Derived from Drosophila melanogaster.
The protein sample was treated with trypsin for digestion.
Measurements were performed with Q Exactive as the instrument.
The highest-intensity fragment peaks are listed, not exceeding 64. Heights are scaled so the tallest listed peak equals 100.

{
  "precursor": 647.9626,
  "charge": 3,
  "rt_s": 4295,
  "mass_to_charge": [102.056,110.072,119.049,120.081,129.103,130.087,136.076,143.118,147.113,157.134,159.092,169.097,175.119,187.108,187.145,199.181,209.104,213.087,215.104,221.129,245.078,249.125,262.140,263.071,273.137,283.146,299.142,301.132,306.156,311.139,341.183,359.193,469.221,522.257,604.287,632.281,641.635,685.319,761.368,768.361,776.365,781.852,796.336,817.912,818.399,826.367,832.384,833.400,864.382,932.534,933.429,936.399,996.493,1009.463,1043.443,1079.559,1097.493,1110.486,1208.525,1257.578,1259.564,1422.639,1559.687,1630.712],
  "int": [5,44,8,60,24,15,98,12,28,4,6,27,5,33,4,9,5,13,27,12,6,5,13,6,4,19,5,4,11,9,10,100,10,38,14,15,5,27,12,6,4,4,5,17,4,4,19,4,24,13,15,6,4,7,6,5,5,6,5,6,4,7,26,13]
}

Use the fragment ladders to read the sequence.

With a charge of 3+, the precursor at m/z 647.9626 amounts to 1940.866 Da as a neutral molecule.

y series, C-terminal residue first, counted from water plus a proton (19.018):
y1 147.113: +128.095 = K
y2 262.140: +115.027 = D
y3 359.193: +97.053 = P
y4 522.257: +163.064 = Y
y5 685.319: +163.062 = Y
y6 832.384: +147.065 = F
y7 933.429: +101.045 = T
y9 1259.564: +326.135 = perhaps Y + Y
y10 1422.639: +163.075 = Y
y11 1559.687: +137.048 = H
y12 1630.712: +71.025 = A
Gap from the last y ion to MH+: 311.16 = an unresolved gap

The b series goes from the N-terminus, and its starting value is a proton (1.007):
b2 215.104: +214.097 = tentatively D + V, order unknown
b 1110.486: +895.382 = an unresolved gap

Between the cleavages of b 215.104 and y 1630.712, by the precursor mass: 97.06 = P

What the steps support is [214.097 Da]PAHY[326.135 Da]TFYYPDK; they leave the rest open.

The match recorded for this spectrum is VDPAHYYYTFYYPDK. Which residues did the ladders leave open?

VD accounts for the 214.097 gap (calc. 214.095).
YY accounts for the 326.135 gap (calc. 326.127).
Whole peptide: calculated 1940.862 Da, measured 1940.866.

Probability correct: 99%
Assignments:
imm. H 110.072
imm. F 120.081
y1-H2O 129.103
y1-NH3 130.087
imm. Y 136.076
y1 147.113
internal PA 169.097
a2 187.108
internal AH 209.104
internal DP 213.087
b2 215.104
internal TF-CO 221.129
internal TF 249.125
y2 262.140
internal HY-CO 273.137
internal FY-CO 283.146
internal HY 301.132
internal PAH 306.156
internal FY 311.139
y3-H2O 341.183
y3 359.193
internal PAHY 469.221
y4 522.257
internal PAHYY 632.281
y5 685.319
y6 832.384
y13²⁺ 864.382
y7 933.429
b9 1110.486
b10 1257.578
y9 1259.564
y10 1422.639
y11 1559.687
y12 1630.712